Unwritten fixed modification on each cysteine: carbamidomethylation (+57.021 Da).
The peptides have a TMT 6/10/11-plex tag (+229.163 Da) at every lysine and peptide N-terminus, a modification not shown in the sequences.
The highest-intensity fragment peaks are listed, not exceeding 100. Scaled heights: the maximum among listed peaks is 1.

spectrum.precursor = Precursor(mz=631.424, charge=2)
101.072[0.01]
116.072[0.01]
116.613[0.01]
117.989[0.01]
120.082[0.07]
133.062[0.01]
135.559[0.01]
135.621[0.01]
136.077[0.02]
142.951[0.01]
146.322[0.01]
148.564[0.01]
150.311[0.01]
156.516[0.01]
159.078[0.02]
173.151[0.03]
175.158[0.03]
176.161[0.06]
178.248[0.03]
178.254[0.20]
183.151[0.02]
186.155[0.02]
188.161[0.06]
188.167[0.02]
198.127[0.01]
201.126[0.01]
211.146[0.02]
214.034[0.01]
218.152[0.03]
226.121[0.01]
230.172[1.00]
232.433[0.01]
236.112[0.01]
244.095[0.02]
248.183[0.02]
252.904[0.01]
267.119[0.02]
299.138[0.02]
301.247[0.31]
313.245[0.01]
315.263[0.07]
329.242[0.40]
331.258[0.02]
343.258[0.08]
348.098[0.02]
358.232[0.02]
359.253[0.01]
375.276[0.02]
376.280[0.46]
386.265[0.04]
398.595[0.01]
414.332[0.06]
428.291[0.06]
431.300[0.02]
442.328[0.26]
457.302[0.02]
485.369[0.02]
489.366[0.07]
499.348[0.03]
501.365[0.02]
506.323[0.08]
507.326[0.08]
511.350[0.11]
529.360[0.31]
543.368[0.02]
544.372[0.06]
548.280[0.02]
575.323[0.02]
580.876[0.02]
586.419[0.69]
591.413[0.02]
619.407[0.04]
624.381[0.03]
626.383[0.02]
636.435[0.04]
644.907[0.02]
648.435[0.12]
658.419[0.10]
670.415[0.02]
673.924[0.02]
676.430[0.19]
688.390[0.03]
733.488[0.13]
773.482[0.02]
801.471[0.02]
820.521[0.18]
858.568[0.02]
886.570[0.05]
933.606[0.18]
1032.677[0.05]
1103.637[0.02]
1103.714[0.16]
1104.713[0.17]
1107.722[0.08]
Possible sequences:
- VISFPIK, 0.99
Modified residues: only the fixed ones
Monoisotopic mass: 1260.8211 Da
Share of listed intensity explained: 68%
Protein match: Prokaryotic membrane lipoprotein lipid attachment site profile (Dhaf_2095, B8FRZ3)
Residues: 85-91
Organism: Desulfitobacterium hafniense
Termini: one end was not made by the enzyme
Order not shown by the fragments: none
Assignments: 230.172 is intact tag, 586.419 is y3, 376.280 is y1, 329.242 is b1, 529.360 is b3, 301.247 is a1, 442.328 is b2, 676.430 is b4, 933.606 is y6, 820.521 is y5, 733.488 is y4, 648.435 is a4, 511.350 is b3-H2O, 658.419 is b4-H2O, 489.366 is y2, 120.082 is F immonium, 414.332 is a2, 886.570 is b6, 773.482 is b5, 501.365 is a3, 183.151 is PI-CO internal, 211.146 is PI internal, 201.126 is IS internal, 359.253 is y1-NH3

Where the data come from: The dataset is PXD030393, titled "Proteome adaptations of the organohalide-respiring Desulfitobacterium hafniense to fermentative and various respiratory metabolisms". Biological source: Desulfitobacterium hafniense DCB-2. Experimental condition: strain: DCB-2; material: cells; extract: OFF-Gel peptide fraction; fraction: 12. Proteolysis: trypsin. Instrument and fragmentation method: Orbitrap Fusion Lumos, HCD.